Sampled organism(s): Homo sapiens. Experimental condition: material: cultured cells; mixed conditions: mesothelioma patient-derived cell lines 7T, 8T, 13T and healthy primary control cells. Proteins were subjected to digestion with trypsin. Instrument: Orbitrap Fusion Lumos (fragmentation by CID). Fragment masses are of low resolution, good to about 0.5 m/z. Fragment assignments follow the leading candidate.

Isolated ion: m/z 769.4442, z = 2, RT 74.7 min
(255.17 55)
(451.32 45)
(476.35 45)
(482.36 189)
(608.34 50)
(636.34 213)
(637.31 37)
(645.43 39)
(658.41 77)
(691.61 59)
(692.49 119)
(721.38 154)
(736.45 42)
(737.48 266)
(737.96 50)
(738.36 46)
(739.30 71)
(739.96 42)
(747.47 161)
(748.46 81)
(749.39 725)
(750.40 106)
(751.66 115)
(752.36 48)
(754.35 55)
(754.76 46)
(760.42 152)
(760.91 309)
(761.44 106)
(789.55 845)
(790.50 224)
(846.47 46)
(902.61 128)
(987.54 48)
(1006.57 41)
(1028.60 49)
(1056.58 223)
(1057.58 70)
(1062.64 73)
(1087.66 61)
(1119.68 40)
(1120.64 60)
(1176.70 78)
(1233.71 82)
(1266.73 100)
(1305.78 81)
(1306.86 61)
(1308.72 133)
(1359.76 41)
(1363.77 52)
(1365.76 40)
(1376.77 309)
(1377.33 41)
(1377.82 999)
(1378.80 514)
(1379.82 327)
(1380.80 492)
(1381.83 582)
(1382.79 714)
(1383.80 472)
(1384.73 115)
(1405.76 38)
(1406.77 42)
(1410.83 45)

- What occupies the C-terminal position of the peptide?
  Arginine (R).

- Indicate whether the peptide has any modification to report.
  Yep: a TMTpro tag on the N-terminus and carbamidomethylation on C3.

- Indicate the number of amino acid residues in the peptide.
  Residue count: 11.

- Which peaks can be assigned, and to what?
  y2-17 (255.17); b2 (476.35); y4 (482.36); a3 (608.34); b3 (636.34); b3 isotope (637.31); y6 (692.49); a4 (721.38); b4 (749.39); b4 isotope (750.40); prec-18^2+ (760.42); y7 (789.55); y7 isotope (790.50); b5 (846.47); y8 (902.61); a7 (1028.60); b7 (1056.58); b7 isotope (1057.58); y9 (1062.64); y10 (1176.70); b9 (1266.73); b10 (1363.77)

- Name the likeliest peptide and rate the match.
  (+304.21)-GNC(+57.02)LPPLPLPR
P(correct): 99%
Lower-ranked matches: none